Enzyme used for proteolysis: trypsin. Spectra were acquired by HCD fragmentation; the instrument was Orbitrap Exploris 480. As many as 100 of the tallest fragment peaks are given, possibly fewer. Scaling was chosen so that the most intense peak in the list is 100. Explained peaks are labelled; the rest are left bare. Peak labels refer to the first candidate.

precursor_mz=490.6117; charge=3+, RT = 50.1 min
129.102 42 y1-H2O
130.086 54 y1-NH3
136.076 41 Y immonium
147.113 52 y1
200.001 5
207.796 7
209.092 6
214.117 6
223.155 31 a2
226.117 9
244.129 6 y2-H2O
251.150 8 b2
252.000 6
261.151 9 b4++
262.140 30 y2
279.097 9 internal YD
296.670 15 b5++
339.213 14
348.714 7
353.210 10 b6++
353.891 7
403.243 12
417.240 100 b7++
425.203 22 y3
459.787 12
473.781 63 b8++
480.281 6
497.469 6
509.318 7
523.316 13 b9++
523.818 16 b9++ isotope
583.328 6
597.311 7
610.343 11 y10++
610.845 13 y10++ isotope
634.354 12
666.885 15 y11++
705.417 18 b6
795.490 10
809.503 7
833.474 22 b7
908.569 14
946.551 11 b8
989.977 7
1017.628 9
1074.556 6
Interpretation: HINRAIQLVYDK (0.99)
Formula: C66H108N20O18
Backbone bonds with an ion: 10 of 11
Observed mass: 1468.813 Da
Stretches of unproven order: N3-R4